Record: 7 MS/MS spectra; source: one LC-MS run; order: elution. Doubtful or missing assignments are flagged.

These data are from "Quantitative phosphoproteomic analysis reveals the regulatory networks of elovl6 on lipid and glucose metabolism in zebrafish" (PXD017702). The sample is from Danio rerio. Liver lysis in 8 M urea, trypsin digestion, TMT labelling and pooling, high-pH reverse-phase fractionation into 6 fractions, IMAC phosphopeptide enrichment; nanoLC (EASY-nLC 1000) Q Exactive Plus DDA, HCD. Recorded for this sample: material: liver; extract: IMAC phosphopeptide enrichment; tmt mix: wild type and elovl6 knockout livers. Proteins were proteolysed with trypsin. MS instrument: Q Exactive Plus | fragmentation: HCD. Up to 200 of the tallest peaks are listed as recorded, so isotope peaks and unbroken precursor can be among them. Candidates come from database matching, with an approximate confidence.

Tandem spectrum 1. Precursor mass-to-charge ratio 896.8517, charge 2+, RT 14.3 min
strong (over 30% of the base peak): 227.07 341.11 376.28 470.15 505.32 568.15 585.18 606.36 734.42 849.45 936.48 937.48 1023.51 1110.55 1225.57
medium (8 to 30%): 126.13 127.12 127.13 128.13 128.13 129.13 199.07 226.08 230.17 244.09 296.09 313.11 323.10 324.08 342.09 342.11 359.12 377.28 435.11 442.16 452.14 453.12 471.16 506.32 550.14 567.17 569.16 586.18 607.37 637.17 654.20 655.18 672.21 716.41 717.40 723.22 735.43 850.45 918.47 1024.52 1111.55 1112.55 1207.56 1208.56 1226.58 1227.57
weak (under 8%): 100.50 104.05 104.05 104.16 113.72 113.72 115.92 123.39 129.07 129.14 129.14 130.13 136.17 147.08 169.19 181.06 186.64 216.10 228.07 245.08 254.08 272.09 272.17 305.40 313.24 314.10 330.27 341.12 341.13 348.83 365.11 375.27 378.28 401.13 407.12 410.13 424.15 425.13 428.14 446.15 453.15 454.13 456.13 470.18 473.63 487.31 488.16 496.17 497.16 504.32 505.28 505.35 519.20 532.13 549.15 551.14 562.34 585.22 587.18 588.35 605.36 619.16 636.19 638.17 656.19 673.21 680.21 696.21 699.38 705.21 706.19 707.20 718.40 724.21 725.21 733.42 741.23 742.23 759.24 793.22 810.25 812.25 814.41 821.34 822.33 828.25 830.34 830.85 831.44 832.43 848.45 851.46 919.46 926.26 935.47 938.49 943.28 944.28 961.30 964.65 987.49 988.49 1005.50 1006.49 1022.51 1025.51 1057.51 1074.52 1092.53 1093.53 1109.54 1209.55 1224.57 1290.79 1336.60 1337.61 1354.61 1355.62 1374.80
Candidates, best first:
  (+42.01)-S(+79.97)DNEDSSSDQTEK(+229.16): very strong, 98%
Modifications: acetylation on the N-terminus, phosphorylation on S1 and a TMT 6/10/11-plex tag on K13 | Share of listed intensity explained: 70% | Cleavages seen: 10 of 12
Peak annotations: 341.11 b3-H3PO4 | 376.28 y1 | 936.48 y6 | 606.36 y3 | 470.15 b4-H3PO4 | 1023.51 y7 | 505.32 y2 | 585.18 b5-H3PO4 | 227.07 b2-H3PO4 | 849.45 y5 | 1225.57 y9 | 1110.55 y8 | 734.42 y4 | 937.48 y6 M+1 | 1024.52 y7 M+1 | 244.09 NE internal | 1111.55 y8 M+1 | 1226.58 y9 M+1 | 672.21 b6-H3PO4 | 717.40 y4-NH3 | 850.45 y5 M+1 | 607.37 y3 M+1 | 128.13 tag reporter | 230.17 cleaved tag | 128.13 tag reporter | 129.13 tag reporter | 226.08 NE-H2O internal | 735.43 y4 M+1 | 471.16 b4-H3PO4 M+1 | 127.13 tag reporter | 586.18 b5-H3PO4 M+1 | 126.13 tag reporter | 359.12 DNE internal | 127.12 tag reporter | 506.32 y2 M+1 | 918.47 y6-H2O | 716.41 y4-H2O | 1207.56 y9-H2O | 1208.56 y9-H2O M+1 | 377.28 y1 M+1 | 1227.57 y9 M+2 | 1112.55 y8 M+2 | 1092.53 y8-H2O | 1005.50 y7-H2O | 1025.51 y7 M+2 | 919.46 y6-NH3 | 938.49 y6 M+2 | 1354.61 y10 | 673.21 b6-H3PO4 M+1 | 588.35 y3-H2O | 718.40 y4-NH3 M+1 | 487.31 y2-H2O | 1093.53 y8-H2O M+1 | 831.44 y5-H2O | 1336.60 y10-H2O | 587.18 b5-H3PO4 M+2 | 216.10 NE-CO internal | 228.07 b2-H3PO4 M+1 | 832.43 y5-NH3 | 446.15 NEDS internal | 1355.62 y10 M+1 | 245.08 ED internal | 759.24 b7-H3PO4 | 961.30 b9-H3PO4 | 851.46 y5 M+2 | 1337.61 y10-H2O M+1 | 129.14 tag reporter | 129.14 tag reporter | 130.13 tag reporter | 378.28 y1 M+2

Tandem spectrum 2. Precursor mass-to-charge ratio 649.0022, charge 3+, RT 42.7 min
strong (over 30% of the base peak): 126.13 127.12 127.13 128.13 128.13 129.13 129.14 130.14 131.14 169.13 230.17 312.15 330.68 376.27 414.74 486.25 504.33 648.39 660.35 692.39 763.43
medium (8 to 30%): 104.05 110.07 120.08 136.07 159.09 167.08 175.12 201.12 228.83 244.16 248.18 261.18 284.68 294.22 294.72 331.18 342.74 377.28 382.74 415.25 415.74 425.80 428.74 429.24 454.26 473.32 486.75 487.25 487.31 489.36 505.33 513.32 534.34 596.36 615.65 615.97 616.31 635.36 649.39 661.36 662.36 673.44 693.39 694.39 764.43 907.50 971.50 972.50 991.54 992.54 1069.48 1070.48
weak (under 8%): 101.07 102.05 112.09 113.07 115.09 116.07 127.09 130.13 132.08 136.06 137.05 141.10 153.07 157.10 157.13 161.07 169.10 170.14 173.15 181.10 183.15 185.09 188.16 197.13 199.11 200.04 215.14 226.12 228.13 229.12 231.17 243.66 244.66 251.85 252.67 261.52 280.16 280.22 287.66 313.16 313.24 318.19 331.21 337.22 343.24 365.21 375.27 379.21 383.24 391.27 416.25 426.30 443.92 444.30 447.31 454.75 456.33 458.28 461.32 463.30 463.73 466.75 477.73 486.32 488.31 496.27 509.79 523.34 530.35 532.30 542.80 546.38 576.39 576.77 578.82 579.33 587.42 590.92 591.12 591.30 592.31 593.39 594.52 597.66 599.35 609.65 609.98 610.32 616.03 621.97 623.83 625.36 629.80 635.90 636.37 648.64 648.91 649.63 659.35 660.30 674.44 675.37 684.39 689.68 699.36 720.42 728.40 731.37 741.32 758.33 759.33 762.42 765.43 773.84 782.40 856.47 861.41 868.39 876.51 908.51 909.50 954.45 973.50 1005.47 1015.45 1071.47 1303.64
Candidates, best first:
  (+229.16)-TIS(+79.97)M(+15.99)PVDIAGMQK(+229.16): very strong, 99%
Modifications: a TMT 6/10/11-plex tag on the N-terminus, phosphorylation on S3, oxidation on M4 and a TMT 6/10/11-plex tag on K13 | Share of listed intensity explained: 51% | Cleavages seen: 10 of 12
Peak annotations: 376.27 y1 | 660.35 b4-H3PO4 | 692.39 y4 | 230.17 cleaved tag | 504.33 y2 | 128.13 tag reporter | 129.13 tag reporter | 128.13 tag reporter | 130.14 tag reporter | 763.43 y5 | 127.12 tag reporter | 127.13 tag reporter | 312.15 PVD internal | 129.14 tag reporter | 126.13 tag reporter | 131.14 tag reporter | 693.39 y4 M+1 | 661.36 b4-H3PO4 M+1 | 1069.48 b7 | 971.50 b7-H3PO4 | 991.54 y7 | 377.28 y1 M+1 | 104.05 imm(M) | 635.36 y3 | 764.43 y5 M+1 | 505.33 y2 M+1 | 487.31 y2-NH3 | 662.36 b4-H3PO4 M+2 | 972.50 b7-H3PO4 M+1 | 513.32 b3-H3PO4 | 1070.48 b7 M+1 | 992.54 y7 M+1 | 694.39 y4 M+2 | 244.16 y2-NH3(2+) | 758.33 b4 | 101.07 imm(Q) | 1071.47 b7 M+2 | 313.16 PVD internal M+1 | 759.33 b4 M+1 | 765.43 y5 M+2 | 876.51 y6 | 231.17 cleaved tag M+1 | 444.30 b2 | 488.31 y2-NH3 M+1 | 856.47 b6-H3PO4 | 331.21 b1 | 954.45 b6 | 636.37 y3 M+1 | 130.13 tag reporter | 318.19 y3(2+) | 675.37 y4-NH3 | 1005.47 b7-CH4SO | 973.50 b7-H3PO4 M+2 | 244.66 y2-NH3(2+) M+1 | 252.67 y2(2+) | 496.27 y7(2+) | 486.32 y2-H2O

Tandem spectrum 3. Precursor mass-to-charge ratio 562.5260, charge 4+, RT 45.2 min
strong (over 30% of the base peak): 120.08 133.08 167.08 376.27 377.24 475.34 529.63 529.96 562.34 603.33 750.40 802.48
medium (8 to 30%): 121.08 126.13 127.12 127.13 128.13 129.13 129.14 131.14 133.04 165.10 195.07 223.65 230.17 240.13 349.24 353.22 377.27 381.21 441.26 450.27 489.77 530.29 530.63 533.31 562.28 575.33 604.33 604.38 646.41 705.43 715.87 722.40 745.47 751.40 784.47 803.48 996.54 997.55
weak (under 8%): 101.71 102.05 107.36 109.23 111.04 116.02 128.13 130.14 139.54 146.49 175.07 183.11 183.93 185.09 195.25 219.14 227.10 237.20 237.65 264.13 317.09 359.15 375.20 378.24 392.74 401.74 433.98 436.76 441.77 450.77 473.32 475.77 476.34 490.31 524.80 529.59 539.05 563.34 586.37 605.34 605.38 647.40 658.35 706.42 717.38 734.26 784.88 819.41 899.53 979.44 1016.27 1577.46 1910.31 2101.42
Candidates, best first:
  (+229.16)-FPEFC(+57.02)SSPS(+79.97)PPTEVK(+229.16): moderate, 75%
  (+229.16)-FPEFC(+57.02)SS(+79.97)PSPPTEVK(+229.16): very weak, 15%
  (+229.16)-FPEFC(+57.02)S(+79.97)SPSPPTEVK(+229.16): very weak, 5%
Peak annotations (top candidate): 603.33 b3 | 120.08 imm(F) | 376.27 y1 | 377.24 b1 | 167.08 SP-H2O internal | 475.34 y2 | 802.48 y5 | 750.40 b4 | 133.04 imm(C(cam)) | 230.17 cleaved tag | 450.27 y6(2+) | 604.33 b3 M+1 | 353.22 y4(2+) | 784.47 y5-H2O | 129.14 tag reporter | 604.38 y3 | 705.43 y4 | 126.13 tag reporter | 127.12 tag reporter | 377.27 y1 M+1 | 127.13 tag reporter | 803.48 y5 M+1 | 349.24 a1 | 121.08 imm(F) M+1 | 575.33 a3 | 441.26 y6-H2O(2+) | 722.40 a4 | 751.40 b4 M+1 | 129.13 tag reporter | 533.31 y8-H3PO4(2+) | 131.14 tag reporter | 128.13 tag reporter | 401.74 y5(2+) | 130.14 tag reporter | 605.38 y3 M+1 | 450.77 y6(2+) M+1 | 476.34 y2 M+1 | 378.24 b1 M+1 | 102.05 imm(E) | 586.37 y3-H2O | 128.13 tag reporter | 605.34 b3 M+2 | 441.77 y6-H2O(2+) M+1 | 899.53 y6 | 979.44 b6-H2O | 175.07 SS internal | 227.10 PE internal | 392.74 y5-H2O(2+) | 185.09 SP internal

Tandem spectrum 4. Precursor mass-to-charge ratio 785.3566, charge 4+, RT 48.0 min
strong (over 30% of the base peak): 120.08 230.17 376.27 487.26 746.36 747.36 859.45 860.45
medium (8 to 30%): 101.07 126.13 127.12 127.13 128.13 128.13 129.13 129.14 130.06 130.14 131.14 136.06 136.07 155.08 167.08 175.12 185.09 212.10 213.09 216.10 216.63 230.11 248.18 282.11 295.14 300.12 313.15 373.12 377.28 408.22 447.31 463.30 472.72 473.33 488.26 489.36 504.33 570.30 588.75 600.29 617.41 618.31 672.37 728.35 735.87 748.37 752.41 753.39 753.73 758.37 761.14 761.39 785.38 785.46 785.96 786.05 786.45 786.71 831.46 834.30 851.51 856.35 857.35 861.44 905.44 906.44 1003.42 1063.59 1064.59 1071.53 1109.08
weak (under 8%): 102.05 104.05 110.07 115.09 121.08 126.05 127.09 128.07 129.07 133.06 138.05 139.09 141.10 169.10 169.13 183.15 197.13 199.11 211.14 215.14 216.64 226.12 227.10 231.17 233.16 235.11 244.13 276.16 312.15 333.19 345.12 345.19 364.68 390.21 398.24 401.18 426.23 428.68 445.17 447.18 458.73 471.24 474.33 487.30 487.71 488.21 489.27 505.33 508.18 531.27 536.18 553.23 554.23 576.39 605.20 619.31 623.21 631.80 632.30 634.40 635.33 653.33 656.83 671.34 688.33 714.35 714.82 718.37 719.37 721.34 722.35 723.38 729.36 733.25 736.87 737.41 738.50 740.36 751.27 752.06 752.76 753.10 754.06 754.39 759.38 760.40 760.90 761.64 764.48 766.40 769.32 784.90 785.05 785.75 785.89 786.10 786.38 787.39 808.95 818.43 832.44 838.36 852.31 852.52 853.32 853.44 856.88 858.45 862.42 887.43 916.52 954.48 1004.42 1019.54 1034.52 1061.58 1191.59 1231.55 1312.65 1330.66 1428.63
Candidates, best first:
  (+229.16)-DWSQLPDC(+57.02)YSQTPGGTLFSTT(+79.97)PGGTR: very strong, 98%
Modifications: a TMT 6/10/11-plex tag on the N-terminus, carbamidomethylation on C8 and phosphorylation on T21 | Share of listed intensity explained: 54% | Cleavages seen: 16 of 25
Peak annotations: 487.26 y5 | 859.45 b5 | 746.36 b4 | 120.08 imm(F) | 230.17 cleaved tag | 860.45 b5 M+1 | 747.36 b4 M+1 | 127.13 tag reporter | 126.13 tag reporter | 128.13 tag reporter | 127.12 tag reporter | 129.13 tag reporter | 136.07 imm(Y) | 128.13 tag reporter | 213.09 PD internal | 129.14 tag reporter | 130.14 tag reporter | 856.35 y8 | 1003.42 y9 | 212.10 PGG internal | 905.44 y9-H3PO4 | 101.07 imm(Q) | 131.14 tag reporter | 618.31 b3 | 570.30 y6-H3PO4 | 373.12 PDC(+57.02) internal | 758.37 y8-H3PO4 | 831.46 a5 | 313.15 TPGG internal | 230.11 QT internal | 1071.53 b7 | 906.44 y9-H3PO4 M+1 | 185.09 PD-CO internal | 600.29 b3-H2O | 748.37 b4 M+2 | 728.35 b4-H2O | 155.08 PG internal | 216.10 SQ internal | 857.35 y8 M+1 | 175.12 y1 | 1004.42 y9 M+1 | 718.37 a4 | 211.14 LP internal | 183.15 LP-CO internal | 531.27 b2 | 127.09 PG-CO internal | 1330.66 y14-H3PO4 | 769.32 y7 | 729.36 b4-H2O M+1 | 619.31 b3 M+1 | 719.37 a4 M+1 | 1231.55 b8 | 333.19 y3 | 215.14 TL internal | 536.18 PDC(+57.02)Y internal | 714.82 y14(2+) | 759.38 y8-H3PO4 M+1 | 199.11 TP internal | 1428.63 y14 | 345.19 b1 | 390.21 y4 | 244.13 y5(2+) | 671.34 y7-H3PO4 | 751.27 PDC(+57.02)YSQ internal | 121.08 imm(F) M+1 | 428.68 y8(2+) | 235.11 FS internal | 197.13 TL-H2O internal | 276.16 y2 | 623.21 PDC(+57.02)YS internal | 231.17 cleaved tag M+1 | 426.23 SQLP internal

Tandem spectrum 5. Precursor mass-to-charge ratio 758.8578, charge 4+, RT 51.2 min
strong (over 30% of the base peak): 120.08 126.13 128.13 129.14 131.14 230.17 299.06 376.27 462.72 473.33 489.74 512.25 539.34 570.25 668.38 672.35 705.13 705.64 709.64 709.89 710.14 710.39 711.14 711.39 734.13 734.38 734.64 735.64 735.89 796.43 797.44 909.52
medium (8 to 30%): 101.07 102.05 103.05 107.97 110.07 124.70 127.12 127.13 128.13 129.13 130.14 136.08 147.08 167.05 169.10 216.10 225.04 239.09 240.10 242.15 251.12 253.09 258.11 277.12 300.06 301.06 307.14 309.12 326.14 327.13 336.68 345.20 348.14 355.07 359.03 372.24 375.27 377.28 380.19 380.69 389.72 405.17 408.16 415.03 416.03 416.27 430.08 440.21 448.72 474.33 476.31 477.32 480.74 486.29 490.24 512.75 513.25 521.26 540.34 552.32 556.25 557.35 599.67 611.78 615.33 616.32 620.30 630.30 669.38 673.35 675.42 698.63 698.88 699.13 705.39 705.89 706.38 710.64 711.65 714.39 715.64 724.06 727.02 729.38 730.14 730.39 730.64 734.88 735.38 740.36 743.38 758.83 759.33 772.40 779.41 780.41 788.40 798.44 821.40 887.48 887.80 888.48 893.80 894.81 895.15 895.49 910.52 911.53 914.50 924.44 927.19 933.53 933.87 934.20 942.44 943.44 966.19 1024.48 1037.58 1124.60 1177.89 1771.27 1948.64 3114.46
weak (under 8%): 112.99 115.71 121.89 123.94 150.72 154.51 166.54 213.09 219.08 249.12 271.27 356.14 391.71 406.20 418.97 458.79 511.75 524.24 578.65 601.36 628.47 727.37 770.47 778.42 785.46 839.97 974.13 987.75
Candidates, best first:
  (+229.16)-AAGGEGSS(+79.97)NVFSMFEQSQIQEYK(+229.16): strong, 90%
  (+229.16)-AAGGEGS(+79.97)SNVFSMFEQSQIQEYK(+229.16): very weak, 5%
Modifications: a TMT 6/10/11-plex tag on the N-terminus, phosphorylation on S8 and a TMT 6/10/11-plex tag on K23 | Share of listed intensity explained: 34% | Cleavages seen: 11 of 22
Peak annotations (top candidate): 376.27 y1 | 539.34 y2 | 796.43 y4 | 120.08 imm(F) | 668.38 y3 | 230.17 cleaved tag | 131.14 tag reporter | 672.35 b6 | 129.14 tag reporter | 126.13 tag reporter | 797.44 y4 M+1 | 128.13 tag reporter | 909.52 y5 | 779.41 y4-NH3 | 130.14 tag reporter | 127.13 tag reporter | 101.07 imm(Q) | 127.12 tag reporter | 128.13 tag reporter | 129.13 tag reporter | 615.33 b5 | 942.44 b9-H3PO4 | 136.08 imm(Y) | 673.35 b6 M+1 | 540.34 y2 M+1 | 910.52 y5 M+1 | 102.05 imm(E) | 669.38 y3 M+1 | 389.72 y4-H2O(2+) | 377.28 y1 M+1 | 1124.60 y7 | 1037.58 y6 | 372.24 b2 | 943.44 b9-H3PO4 M+1 | 486.29 b4 | 405.17 FEQ internal | 408.16 MFE internal | 780.41 y4-NH3 M+1 | 798.44 y4 M+2 | 778.42 y4-H2O

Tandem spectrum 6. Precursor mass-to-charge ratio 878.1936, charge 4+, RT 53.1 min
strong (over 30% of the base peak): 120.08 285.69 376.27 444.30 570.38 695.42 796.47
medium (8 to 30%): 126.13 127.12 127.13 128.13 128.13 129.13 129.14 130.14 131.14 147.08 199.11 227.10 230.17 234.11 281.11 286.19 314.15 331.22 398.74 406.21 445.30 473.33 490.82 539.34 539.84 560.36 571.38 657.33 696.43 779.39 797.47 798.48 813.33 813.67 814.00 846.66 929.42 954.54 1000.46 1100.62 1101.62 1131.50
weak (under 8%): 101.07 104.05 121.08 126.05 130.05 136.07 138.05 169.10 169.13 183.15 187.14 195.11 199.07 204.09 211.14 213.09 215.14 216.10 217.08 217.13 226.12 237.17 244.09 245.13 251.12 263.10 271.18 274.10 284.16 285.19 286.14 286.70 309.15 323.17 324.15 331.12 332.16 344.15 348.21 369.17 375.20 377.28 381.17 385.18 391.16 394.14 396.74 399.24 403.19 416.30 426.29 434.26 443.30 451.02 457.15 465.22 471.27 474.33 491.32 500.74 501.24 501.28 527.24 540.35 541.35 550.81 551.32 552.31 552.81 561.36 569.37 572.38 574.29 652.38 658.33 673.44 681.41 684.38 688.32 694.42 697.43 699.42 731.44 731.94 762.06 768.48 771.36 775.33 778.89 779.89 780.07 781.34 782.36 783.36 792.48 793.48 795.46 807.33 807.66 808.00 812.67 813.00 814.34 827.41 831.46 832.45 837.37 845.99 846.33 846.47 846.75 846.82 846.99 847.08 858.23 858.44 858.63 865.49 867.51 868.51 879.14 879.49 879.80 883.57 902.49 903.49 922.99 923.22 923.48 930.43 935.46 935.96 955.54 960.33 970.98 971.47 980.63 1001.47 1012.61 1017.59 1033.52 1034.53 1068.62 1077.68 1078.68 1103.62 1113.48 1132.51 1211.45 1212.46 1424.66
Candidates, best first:
  (+229.16)-TIPPGPPQT(+79.97)PDEDPFSALGDTLSAPEPPK(+229.16): strong, 90%
Modifications: a TMT 6/10/11-plex tag on the N-terminus, phosphorylation on T9 and a TMT 6/10/11-plex tag on K29 | Share of listed intensity explained: 59% | Cleavages seen: 13 of 28
Peak annotations: 570.38 y3 | 444.30 b2 | 796.47 y5 | 285.69 y3(2+) | 695.42 b5 | 120.08 imm(F) | 376.27 y1 | 797.47 y5 M+1 | 473.33 y2 | 571.38 y3 M+1 | 696.43 b5 M+1 | 286.19 y3(2+) M+1 | 445.30 b2 M+1 | 1100.62 b9-H3PO4 | 227.10 PE internal | 331.22 b1 | 954.54 y7 | 127.13 tag reporter | 129.14 tag reporter | 126.13 tag reporter | 230.17 cleaved tag | 129.13 tag reporter | 314.15 PFS-H2O internal | 128.13 tag reporter | 130.14 tag reporter | 127.12 tag reporter | 128.13 tag reporter | 398.74 y5(2+) | 199.11 PE-CO internal | 1101.62 b9-H3PO4 M+1 | 798.48 y5 M+2 | 131.14 tag reporter | 1017.59 b8 | 416.30 a2 | 217.08 DT internal | 572.38 y3 M+2 | 237.17 y2(2+) | 867.51 y6 | 474.33 y2 M+1 | 955.54 y7 M+1 | 217.13 PF-CO internal | 211.14 IP internal | 457.15 PDED internal | 541.35 b3 | 226.12 PQ internal | 274.10 GDT internal | 399.24 y5(2+) M+1 | 377.28 y1 M+1 | 426.29 b2-H2O | 332.16 PFS internal | 195.11 PP internal | 323.17 PPQ internal | 792.48 b6 | 199.07 DT-H2O internal | 169.10 AP internal | 868.51 y6 M+1 | 101.07 imm(Q) | 183.15 IP-CO internal | 697.43 b5 M+2 | 574.29 PPGPPQ internal | 286.14 LGD internal | 403.19 PFSA internal | 121.08 imm(F) M+1 | 324.15 PEP internal | 286.70 y3(2+) M+2 | 793.48 b6 M+1 | 245.13 PF internal | 681.41 y4-H2O | 699.42 y4 | 434.26 y6(2+) | 213.09 PD internal | 187.14 TL-CO internal | 215.14 TL internal

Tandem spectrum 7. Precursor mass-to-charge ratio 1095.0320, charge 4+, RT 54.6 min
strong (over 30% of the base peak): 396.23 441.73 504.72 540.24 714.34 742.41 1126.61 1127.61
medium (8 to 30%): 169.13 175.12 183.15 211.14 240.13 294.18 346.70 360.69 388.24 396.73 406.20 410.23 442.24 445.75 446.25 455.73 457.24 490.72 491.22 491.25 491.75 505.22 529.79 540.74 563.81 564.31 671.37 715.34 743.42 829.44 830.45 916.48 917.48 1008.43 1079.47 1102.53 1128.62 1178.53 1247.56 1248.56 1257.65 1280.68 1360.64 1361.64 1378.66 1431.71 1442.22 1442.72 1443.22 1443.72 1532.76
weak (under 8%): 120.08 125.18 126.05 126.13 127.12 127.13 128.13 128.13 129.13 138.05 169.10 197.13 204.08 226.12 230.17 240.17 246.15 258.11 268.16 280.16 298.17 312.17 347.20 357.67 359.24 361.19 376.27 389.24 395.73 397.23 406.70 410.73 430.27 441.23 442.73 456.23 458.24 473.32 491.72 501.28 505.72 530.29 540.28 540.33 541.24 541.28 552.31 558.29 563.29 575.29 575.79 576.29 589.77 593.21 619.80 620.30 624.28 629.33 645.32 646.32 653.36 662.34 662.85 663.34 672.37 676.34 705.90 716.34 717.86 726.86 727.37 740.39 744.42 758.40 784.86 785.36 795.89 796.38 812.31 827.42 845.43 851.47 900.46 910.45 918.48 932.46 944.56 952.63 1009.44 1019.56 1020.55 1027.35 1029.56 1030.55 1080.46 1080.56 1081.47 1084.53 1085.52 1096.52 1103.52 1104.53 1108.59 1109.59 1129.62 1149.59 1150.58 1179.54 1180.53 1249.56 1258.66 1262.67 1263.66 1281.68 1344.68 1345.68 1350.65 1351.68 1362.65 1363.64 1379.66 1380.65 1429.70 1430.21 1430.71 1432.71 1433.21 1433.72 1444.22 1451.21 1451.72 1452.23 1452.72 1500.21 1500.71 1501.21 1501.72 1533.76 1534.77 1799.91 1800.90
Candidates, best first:
  (+229.16)-SAPC(+57.02)S(+79.97)PVAVSIPPVYTLSSSTS(+79.97)PGITSSMPLSSPSQALAR: weak, 40%
  (+229.16)-SAPC(+57.02)S(+79.97)PVAVSIPPVYTLS(+79.97)SSTSPGITSSMPLSSPSQALAR: very weak, 15%
  (+229.16)-SAPC(+57.02)S(+79.97)PVAVSIPPVYTLSS(+79.97)STSPGITSSMPLSSPSQALAR: very weak, 10%
  (+229.16)-SAPC(+57.02)S(+79.97)PVAVSIPPVYTLSSS(+79.97)TSPGITSSMPLSSPSQALAR: very weak, 10%
  something else: very weak, 25%
Peak annotations (top candidate): 1126.61 y11 | 1127.61 y11 M+1 | 714.34 b5-H3PO4 | 742.41 y7 | 1360.64 b11-H2O | 916.48 y9 | 388.24 b2 | 829.44 y8 | 1128.62 y11 M+2 | 1008.43 b7 | 1079.47 b8 | 1247.56 b10-H2O | 294.18 PPV internal | 1361.64 b11-H2O M+1 | 1532.76 y15 | 563.81 y11(2+) | 743.42 y7 M+1 | 917.48 y9 M+1 | 169.13 PV-CO internal | 175.12 y1 | 183.15 IP-CO internal | 671.37 PPVYTL internal | 1431.71 y14 | 1248.56 b10-H2O M+1 | 715.34 b5-H3PO4 M+1 | 1257.65 y12 | 830.45 y8 M+1 | 211.14 IP internal | 564.31 y11(2+) M+1 | 457.24 PPVY internal | 1378.66 b11 | 1178.53 b9 | 1280.68 b11-H3PO4 | 1362.65 b11-H2O M+2 | 645.32 b4 | 1533.76 y15 M+1 | 1501.21 y29(2+) M+2 | 1500.71 y29(2+) M+1 | 1344.68 y13 | 1080.46 b8 M+1 | 1451.72 y29-H3PO4(2+) M+1 | 1500.21 y29(2+) | 246.15 y2 | 1432.71 y14 M+1 | 558.29 PPVYT internal | 1009.44 b7 M+1 | 1379.66 b11 M+1 | 1179.54 b9 M+1 | 1281.68 b11-H3PO4 M+1 | 169.10 AP internal | 1258.66 y12 M+1 | 298.17 SIP internal | 1452.23 y29-H3PO4(2+) M+2 | 1345.68 y13 M+1 | 1501.72 y29(2+) M+3 | 430.27 y4 | 197.13 PV internal | 812.31 b5 | 1029.56 y10 | 1249.56 b10-H2O M+2 | 1799.91 y18 | 1534.77 y15 M+2 | 127.12 tag reporter | 716.34 b5-H3PO4 M+2 | 1433.72 y14 M+2 | 268.16 PVA internal | 1129.62 y11 M+3 | 127.13 tag reporter | 744.42 y7 M+2 | 672.37 PPVYTL internal M+1 | 458.24 PPVY internal M+1 | 910.45 b7-H3PO4 | 900.46 y18(2+) | 126.13 tag reporter | 128.13 tag reporter | 1080.56 b9-H3PO4 | 129.13 tag reporter | 1109.59 y11-NH3 | 918.48 y9 M+2 | 1350.65 a11 | 1451.21 y29-H3PO4(2+) | 629.33 y12(2+) | 128.13 tag reporter | 230.17 cleaved tag | 1363.64 b11-H2O M+3 | 1108.59 y11-H2O | 1081.47 b8 M+2 | 280.16 SIP-H2O internal | 389.24 b2 M+1 | 1380.65 b11 M+2 | 646.32 b4 M+1 | 359.24 y3 | 1030.55 y10 M+1